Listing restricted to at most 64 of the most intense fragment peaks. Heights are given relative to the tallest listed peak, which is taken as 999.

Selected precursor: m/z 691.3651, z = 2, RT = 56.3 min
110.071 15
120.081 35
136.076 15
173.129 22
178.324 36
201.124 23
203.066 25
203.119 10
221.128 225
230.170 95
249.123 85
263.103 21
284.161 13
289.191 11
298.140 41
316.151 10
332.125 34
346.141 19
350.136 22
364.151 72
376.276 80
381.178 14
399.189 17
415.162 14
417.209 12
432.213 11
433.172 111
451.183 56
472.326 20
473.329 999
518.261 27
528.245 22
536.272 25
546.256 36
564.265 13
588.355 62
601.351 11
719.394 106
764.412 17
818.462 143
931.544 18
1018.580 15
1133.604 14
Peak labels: 473.329 [y2], 221.128 [a2], 818.462 [y5], 433.172 [b4-H2O], 719.394 [y4], 230.170 [cleaved tag], 249.123 [b2], 376.276 [y1], 364.151 [b3], 588.355 [y3], 451.183 [b4], 298.140 [internal DSI-H2O], 546.256 [b5-H2O], 120.081 [immonium F], 332.125 [internal FDS-H2O], 203.066 [internal DS], 536.272 [a5], 201.124 [internal SI], 350.136 [internal FDS], 173.129 [internal SI-CO], 263.103 [internal FD], 346.141 [b3-H2O], 931.544 [y6], 1018.580 [y7], 1133.604 [y8], 564.265 [b5], 316.151 [internal DSI]
Proposed sequence: TFDSIVMDPK[TMT6plex]
ID confidence: firm
Molecular formula: C59[13C]4H101N12[15N]O19S; Monoisotopic mass: 1380.7162 Da; Precursor mass error: -0.4 ppm; Matched intensity: 90%; Protein match: Protein disulfide-isomerase A4 (PDIA4, P13667); Position in protein: 534-543; Taxon: Homo sapiens; Observed mass: 1380.716 Da; Order taken from the database: T1-F2

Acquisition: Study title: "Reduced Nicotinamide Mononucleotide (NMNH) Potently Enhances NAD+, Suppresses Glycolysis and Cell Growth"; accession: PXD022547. Source organism: Homo sapiens. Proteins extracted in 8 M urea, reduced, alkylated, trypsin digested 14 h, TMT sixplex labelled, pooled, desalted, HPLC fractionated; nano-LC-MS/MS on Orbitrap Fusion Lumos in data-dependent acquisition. Recorded for this sample: material: cultured cells. The protease here was trypsin. How were the spectra acquired? On Orbitrap Fusion Lumos, using HCD.